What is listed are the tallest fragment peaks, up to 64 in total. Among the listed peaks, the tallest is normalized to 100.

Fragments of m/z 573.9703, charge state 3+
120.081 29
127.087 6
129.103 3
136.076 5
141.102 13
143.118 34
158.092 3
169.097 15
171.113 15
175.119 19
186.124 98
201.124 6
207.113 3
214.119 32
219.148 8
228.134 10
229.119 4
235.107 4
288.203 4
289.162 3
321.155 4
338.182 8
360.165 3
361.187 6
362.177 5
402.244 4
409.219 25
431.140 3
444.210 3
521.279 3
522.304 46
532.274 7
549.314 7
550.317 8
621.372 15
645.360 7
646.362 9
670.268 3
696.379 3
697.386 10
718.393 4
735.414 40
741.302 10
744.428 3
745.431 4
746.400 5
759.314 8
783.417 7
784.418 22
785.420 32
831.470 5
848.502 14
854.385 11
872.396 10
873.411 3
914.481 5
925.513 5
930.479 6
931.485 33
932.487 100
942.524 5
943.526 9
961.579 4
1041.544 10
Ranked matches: {"GLGTDEDAIINVLAYR": 0.99}
Mods: none; Formula: C75H122N20O26; Precursor mass error: +3.0 ppm; Bond coverage: 11 of 15; Observed mass: 1718.889 Da; Order not shown by the fragments: G1-L2, T4-D5, E6-A8
Peak annotations: {"imm Y": 136.08, "a2": 143.12, "y1-NH3": 158.09, "b2": 171.11, "y1": 175.12, "b3": 228.13, "y2-NH3": 321.16, "y2": 338.18, "y3": 409.22, "DEDA internal": 431.14, "b5": 444.21, "y4": 522.30, "y5": 621.37, "b7-H2O": 670.27, "y6-NH3": 718.39, "y6": 735.41, "b8-H2O": 741.30, "b8": 759.31, "y7-NH3": 831.47, "y7": 848.50, "b9-H2O": 854.39, "b9": 872.40, "y8": 961.58}
Likely co-fragmented peptide: AVFVDLEPTVIDEIR (3+, m/z 572.64): y2 288.20, b5 532.27, b6 645.36, y6 744.43, y8 942.52

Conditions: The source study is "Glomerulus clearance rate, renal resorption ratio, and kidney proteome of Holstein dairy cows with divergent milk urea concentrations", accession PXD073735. Organism: Bos taurus. The sample: strain: German Holstein; material: kidney cortex and medulla; medium: total mixed ration, 15% crude protein. The peptides come from proteins digested with trypsin. Instrument = Q Exactive HF.